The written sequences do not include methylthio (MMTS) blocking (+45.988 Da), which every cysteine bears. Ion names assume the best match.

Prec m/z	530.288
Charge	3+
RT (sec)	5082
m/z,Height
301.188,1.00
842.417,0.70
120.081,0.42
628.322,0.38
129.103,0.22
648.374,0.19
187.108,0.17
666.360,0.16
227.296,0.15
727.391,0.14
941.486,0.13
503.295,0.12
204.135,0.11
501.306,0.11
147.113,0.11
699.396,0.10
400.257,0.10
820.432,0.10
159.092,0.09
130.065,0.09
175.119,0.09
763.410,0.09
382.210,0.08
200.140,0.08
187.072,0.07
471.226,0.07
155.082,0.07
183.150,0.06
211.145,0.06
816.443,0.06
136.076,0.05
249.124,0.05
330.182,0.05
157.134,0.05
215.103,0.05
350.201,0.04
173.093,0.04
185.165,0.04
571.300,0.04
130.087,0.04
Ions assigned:
  120.081 imm. F
  129.103 y1-H2O
  130.087 y1-NH3
  147.113 y1
  155.082 int(PG)
  159.092 imm. W
  187.108 y2-NH3
  204.135 y2
  215.103 int(VD)
  249.124 int(FT)
  301.188 y3
  400.257 y4
  501.306 y5
  571.300 b4
  628.322 b5
  648.374 y6
  699.396 a6
  727.391 b6
  842.417 b7
  941.486 b8
Candidate sequences:
#1 LRDWGVDVFTVPGK, 99%
Intensity explained: 73% | Backbone bonds with an ion: 10 of 13 | Cleavage: one end was not made by the enzyme | Order not fixed by the main ion series: L1-W4

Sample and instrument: Origin (species): Arabidopsis thaliana. Sample details: strain: Col-0; material: seedlings, 7-day-old; extract: streptavidin pull-down of biotinylated proteins, on-bead trypsin digest. The enzyme used for digestion was trypsin. MS/MS on Orbitrap Exploris 480, fragmentation by HCD.